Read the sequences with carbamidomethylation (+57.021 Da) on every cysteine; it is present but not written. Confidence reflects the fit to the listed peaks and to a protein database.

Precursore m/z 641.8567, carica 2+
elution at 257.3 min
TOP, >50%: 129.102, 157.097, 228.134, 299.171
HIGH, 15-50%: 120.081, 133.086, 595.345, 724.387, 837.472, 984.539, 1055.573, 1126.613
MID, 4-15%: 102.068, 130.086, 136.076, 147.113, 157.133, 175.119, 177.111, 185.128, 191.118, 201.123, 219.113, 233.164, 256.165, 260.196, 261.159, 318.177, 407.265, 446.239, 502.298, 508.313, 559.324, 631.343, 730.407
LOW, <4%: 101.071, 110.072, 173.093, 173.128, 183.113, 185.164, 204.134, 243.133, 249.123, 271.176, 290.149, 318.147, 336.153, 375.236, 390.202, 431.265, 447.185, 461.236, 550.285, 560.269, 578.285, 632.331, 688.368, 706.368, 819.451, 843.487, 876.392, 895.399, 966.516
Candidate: [Carbamyl]-LAAFLESTFLK (0.99)
Calculated monoisotopic mass: 1281.6969 Da | Precursor error: +1.5 ppm | Intensity explained: 81% | Bonds covered: 10 of 10 | From protein: Nuclear receptor-binding protein 2 (NRBP2, Q9NSY0) | Position in protein: 485-495 | Taxon: Homo sapiens | Precursor neutral mass: 1281.699 Da
Ions assigned:
  147.113 y1 +K
  260.196 y2 +L
  407.265 y3 +F
  508.313 y4 +T
  595.345 y5 +S
  724.387 y6 +E
  837.472 y7 +L
  984.539 y8 +F
  1055.573 y9 +A
  1126.613 y10 +A
  157.097 b1 +[Carbamyl]-L
  228.134 b2 +A
  299.171 b3 +A
  446.239 b4 +F
  559.324 b5 +L
  688.368 b6 +E
  130.086 y1-NH3
  129.102 a1
  271.176 a3
  191.118 int. AF-CO
  219.113 int. AF
  233.164 int. FL-CO
  243.133 int. LE
  249.123 int. TF
  261.159 int. FL
  290.149 int. AAF
  318.147 int. STF-H2O
  336.153 int. STF
  390.202 int. FLE
  461.236 int. AFLE
  120.081 imm(F)

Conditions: The biological material was derived from Homo sapiens. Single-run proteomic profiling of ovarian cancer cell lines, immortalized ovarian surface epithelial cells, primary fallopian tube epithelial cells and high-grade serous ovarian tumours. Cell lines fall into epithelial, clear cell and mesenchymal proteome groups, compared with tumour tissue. Sample conditions: material: cell line; strain: KURAMOCHI. Cleaved with trypsin. Peptides were fragmented with HCD.